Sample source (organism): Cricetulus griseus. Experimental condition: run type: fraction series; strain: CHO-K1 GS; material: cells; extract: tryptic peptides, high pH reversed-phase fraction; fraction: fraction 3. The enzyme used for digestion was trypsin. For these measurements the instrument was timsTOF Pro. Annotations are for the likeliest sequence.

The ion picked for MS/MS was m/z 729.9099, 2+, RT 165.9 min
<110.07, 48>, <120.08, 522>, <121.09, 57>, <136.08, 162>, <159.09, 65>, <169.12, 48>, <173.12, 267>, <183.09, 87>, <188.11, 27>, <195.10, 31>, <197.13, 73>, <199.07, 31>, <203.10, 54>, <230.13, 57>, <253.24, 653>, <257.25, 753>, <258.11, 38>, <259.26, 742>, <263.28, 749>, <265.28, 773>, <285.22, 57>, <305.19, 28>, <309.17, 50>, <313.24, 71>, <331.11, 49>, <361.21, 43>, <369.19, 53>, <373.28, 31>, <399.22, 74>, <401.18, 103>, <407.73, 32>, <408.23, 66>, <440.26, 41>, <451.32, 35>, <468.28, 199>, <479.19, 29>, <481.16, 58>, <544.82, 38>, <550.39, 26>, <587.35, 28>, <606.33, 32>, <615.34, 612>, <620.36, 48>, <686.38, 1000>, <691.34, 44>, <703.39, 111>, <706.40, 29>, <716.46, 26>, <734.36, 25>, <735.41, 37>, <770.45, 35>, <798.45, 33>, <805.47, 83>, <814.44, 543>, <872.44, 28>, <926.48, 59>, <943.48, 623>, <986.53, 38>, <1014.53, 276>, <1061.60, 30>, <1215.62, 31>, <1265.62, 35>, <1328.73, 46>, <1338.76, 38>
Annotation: b1 +[TMTpro]-Y at 468.28; b2 +F at 615.34; b3 +A at 686.38; b4 +Q at 814.44; b5 +E at 943.48; b6 +A at 1014.53; a2 at 587.35; a6 at 986.53; Imm-F at 120.08; Imm-Y at 136.08
Candidate peptides:
1. [TMTpro]-YFAQEALTVL (prob. 95%)
Modified residues: a TMTpro tag on the N-terminus
Formula: C63[13C]7H108N12[15N]2O19
Precursor mass error: -2.6 ppm
Explained intensity: 39%
Bonds covered: 6 of 9
Observed mass: 1457.805 Da